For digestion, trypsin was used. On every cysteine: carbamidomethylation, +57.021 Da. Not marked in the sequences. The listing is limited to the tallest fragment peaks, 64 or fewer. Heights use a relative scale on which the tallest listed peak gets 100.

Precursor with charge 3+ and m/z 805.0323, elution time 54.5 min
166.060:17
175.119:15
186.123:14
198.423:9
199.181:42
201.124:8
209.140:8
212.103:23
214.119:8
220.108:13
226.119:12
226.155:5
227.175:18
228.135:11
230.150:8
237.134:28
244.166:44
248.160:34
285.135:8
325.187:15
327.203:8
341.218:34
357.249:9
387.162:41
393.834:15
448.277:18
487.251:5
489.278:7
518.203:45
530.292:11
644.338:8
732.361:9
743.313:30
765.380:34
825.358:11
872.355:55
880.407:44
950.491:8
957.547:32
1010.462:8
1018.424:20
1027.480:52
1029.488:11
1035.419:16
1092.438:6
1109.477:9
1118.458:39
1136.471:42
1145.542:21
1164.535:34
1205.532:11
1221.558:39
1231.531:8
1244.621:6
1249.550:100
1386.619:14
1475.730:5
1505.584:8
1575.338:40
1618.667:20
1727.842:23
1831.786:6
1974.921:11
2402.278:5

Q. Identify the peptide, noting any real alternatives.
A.
1. RDDMPQEYTLHFN[Deamidated]GMESLTK (prob. 99%)

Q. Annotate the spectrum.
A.
201.124	SL internal
226.119	PQ internal
230.150	y2-H2O
248.160	y2
285.135	HF internal
387.162	b3
448.277	y4
518.203	b4
743.313	b6
765.380	y7
872.355	b7
880.407	y8
1027.480	y9
1035.419	b8
1118.458	b9-H2O
1136.471	b9
1164.535	y10
1221.558	a10
1231.531	b10-H2O
1249.550	b10
1386.619	b11

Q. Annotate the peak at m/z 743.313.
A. That peak, m/z 743.313, is b6: the first 6 residues (RDDMPQ), charge 1+.